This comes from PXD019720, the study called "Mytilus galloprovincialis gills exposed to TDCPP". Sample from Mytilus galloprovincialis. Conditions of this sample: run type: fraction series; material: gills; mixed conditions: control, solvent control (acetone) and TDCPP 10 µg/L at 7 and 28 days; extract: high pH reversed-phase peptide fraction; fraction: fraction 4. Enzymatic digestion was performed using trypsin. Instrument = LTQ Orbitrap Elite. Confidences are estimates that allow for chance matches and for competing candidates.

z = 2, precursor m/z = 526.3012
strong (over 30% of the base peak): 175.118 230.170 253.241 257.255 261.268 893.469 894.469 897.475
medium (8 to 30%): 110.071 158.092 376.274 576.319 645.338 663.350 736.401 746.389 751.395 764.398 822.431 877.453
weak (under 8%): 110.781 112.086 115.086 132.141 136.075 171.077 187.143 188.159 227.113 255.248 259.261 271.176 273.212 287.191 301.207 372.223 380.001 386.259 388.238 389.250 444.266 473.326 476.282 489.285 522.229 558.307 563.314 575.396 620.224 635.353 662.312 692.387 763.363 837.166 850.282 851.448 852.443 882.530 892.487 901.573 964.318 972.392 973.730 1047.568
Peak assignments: y1+ (175.118), y3+ (389.250), y4+ (476.282), y5+ (563.314), y7+ (751.395), b1+ (301.207), b2+ (388.238), b3+ (489.285), b4+ (576.319), b5+ (663.350), b6+ (764.398), y1-NH3+ (158.092), y2-NH3+ (271.176), y3-NH3+ (372.223), b4-H2O+ (558.307), b5-H2O+ (645.338), b6-H2O+ (746.389), a1+ (273.212), a5+ (635.353), a6+ (736.401), imm(R-NH3) (112.086), cleaved tag (230.170)
Plausible peptides:
- [+229.1629]-ASTSSTLR, 99%
Chemical formula: C40[13C]4H79N12[15N]O16
Calculated monoisotopic mass: 1050.5872 Da
Error: +0.6 ppm
Share of listed intensity explained: 29%
Bond coverage: 7 of 7
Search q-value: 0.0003
Neutral mass: 1050.588 Da